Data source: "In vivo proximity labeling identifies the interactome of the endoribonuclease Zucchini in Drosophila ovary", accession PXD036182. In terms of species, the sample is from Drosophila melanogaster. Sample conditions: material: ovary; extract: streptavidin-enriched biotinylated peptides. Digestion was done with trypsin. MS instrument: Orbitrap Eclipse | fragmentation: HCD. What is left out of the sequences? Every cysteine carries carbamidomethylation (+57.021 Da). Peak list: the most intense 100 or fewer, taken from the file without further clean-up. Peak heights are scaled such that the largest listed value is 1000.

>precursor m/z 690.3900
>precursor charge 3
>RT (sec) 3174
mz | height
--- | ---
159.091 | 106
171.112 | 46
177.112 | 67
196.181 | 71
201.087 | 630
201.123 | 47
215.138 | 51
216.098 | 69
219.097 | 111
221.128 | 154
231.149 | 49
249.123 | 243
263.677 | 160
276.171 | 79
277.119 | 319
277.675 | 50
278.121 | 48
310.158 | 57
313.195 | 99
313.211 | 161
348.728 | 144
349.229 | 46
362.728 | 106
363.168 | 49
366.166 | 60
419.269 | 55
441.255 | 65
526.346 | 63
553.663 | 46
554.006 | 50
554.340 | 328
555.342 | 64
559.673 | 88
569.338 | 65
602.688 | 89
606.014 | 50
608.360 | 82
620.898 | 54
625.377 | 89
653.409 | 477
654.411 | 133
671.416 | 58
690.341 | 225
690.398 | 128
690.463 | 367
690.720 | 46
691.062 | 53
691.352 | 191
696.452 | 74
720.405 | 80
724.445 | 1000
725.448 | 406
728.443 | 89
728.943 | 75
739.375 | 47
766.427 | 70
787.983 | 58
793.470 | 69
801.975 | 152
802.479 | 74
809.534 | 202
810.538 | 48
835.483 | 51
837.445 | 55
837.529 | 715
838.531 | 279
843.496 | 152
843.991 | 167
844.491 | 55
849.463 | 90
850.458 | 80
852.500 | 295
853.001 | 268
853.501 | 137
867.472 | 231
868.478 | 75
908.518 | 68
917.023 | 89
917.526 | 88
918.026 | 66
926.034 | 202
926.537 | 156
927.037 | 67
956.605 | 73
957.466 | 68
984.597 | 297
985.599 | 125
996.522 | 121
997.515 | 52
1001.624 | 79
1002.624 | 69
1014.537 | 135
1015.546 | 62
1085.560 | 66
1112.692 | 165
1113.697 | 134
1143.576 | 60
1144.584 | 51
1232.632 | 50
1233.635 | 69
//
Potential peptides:
1) GVRQLVAIFKKTNFTFEA (prob. 99%)
PTMs: none; Monoisotopic mass: 2068.1469 Da; Bond coverage: 14 of 17; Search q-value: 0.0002; Organism: Drosophila melanogaster; Observed mass: 2068.148 Da; Order not shown by the fragments: G1-R3, E17-A18
Peak identities:
int(VA) 171.112
y(2)-H2O 201.087
int(TN) 216.098
y(2) 219.097
int(FT-CO) 221.128
int(FT) 249.123
int(FK) 276.171
int(FE) 277.119
b(5)++ 277.675
int(FE) M+1 278.121
b(3) 313.195
b(7)++ 362.728
int(TNF) 363.168
y(3) 366.166
b(8)++ 419.269
b(4) 441.255
a(5) 526.346
b(5) 554.340
b(5) M+1 555.342
b(11)++ 620.898
b(6) 653.409
b(6) M+1 654.411
b(12)++ 671.416
a(7) 696.452
b(7) 724.445
b(7) M+1 725.448
b(13)++ 728.443
b(13)++ M+1 728.943
b(14)-NH3++ 793.470
b(14)++ 801.975
b(14)++ M+1 802.479
a(8) 809.534
a(8) M+1 810.538
b(8) 837.529
b(8) M+1 838.531
b(15)-H2O++ 843.496
b(15)-H2O++ M+1 843.991
b(15)-H2O++ M+2 844.491
b(15)++ 852.500
b(15)++ M+1 853.001
b(15)++ M+2 853.501
b(16)-H2O++ 917.023
b(16)-H2O++ M+1 917.526
b(16)-H2O++ M+2 918.026
b(16)++ 926.034
b(16)++ M+1 926.537
b(16)++ M+2 927.037
a(9) 956.605
y(8) 957.466
b(9) 984.597
b(9) M+1 985.599
y(9) 1085.560
b(10) 1112.692
b(10) M+1 1113.697
y(10) 1232.632
y(10) M+1 1233.635